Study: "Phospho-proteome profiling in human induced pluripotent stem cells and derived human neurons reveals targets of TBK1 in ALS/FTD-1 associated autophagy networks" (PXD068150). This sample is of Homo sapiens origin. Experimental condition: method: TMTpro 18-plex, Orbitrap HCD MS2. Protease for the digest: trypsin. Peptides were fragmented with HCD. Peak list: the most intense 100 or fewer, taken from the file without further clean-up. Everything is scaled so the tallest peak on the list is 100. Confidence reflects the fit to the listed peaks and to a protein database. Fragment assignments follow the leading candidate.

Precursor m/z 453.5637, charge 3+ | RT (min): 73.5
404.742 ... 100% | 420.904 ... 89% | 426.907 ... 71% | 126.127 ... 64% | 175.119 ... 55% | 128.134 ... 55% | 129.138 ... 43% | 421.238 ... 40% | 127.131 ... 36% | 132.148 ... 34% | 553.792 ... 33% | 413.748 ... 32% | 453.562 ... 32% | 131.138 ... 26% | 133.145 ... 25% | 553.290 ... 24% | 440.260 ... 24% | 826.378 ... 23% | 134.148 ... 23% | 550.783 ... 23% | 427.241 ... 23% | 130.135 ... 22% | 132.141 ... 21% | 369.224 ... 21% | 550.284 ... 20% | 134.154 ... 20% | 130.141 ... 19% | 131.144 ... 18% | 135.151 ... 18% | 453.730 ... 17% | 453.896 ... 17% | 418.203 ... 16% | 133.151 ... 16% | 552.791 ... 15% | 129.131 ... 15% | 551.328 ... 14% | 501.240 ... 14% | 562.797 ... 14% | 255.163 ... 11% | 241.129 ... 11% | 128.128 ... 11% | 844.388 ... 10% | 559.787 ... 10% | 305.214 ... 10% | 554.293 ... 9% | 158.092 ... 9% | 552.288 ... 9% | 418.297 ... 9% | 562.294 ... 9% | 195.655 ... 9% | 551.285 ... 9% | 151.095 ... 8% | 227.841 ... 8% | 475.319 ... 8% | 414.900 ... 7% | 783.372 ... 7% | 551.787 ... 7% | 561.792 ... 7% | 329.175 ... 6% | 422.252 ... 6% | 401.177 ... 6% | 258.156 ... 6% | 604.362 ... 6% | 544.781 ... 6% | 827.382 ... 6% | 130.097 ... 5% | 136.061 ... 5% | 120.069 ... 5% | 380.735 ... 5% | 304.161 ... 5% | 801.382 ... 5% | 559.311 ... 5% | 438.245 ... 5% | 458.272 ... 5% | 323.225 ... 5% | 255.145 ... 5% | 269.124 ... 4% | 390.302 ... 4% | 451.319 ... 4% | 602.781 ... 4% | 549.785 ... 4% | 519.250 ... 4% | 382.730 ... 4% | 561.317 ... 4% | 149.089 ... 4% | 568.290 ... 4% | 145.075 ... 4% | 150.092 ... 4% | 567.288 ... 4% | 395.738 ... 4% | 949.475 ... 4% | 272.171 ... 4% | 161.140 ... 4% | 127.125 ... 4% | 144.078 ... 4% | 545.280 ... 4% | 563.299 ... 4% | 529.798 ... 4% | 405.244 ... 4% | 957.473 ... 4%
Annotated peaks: 126.127 = tag reporter; 127.125 = tag reporter; 127.131 = tag reporter; 128.128 = tag reporter; 128.134 = tag reporter; 129.131 = tag reporter; 129.138 = tag reporter; 130.135 = tag reporter; 130.141 = tag reporter; 131.138 = tag reporter; 131.144 = tag reporter; 132.141 = tag reporter; 132.148 = tag reporter; 133.145 = tag reporter; 133.151 = tag reporter; 134.148 = tag reporter; 134.154 = tag reporter; 135.151 = tag reporter; 158.092 = y1-NH3; 175.119 = y1; 304.161 = y2; 305.214 = whole tag; 329.175 = y5-H3PO4++; 380.735 = b4++; 390.302 = a1; 401.177 = y3-NH3; 418.203 = y3; 418.297 = b1; 420.904 = p-H3PO4+++; 421.238 = p-H3PO4+++ isotope; 422.252 = b5-H3PO4++; 453.562 = p+++; 453.896 = p+++ isotope; 475.319 = b2; 501.240 = y4-H3PO4; 604.362 = b3
Top hit: (+304.21)-IGERT(+79.97)NER
Est. probability: 0.99
Modifications: a TMTpro tag on the N-terminus and phosphorylation on T5 | Chemical formula: C46[13C]7H93N16[15N]2O21P | Bond coverage: 7 of 7 | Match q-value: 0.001 | Protein match: Mis18-binding protein 1 (MIS18BP1, Q6P0N0) | Protein positions: 599-606 | Stretches of unproven order: none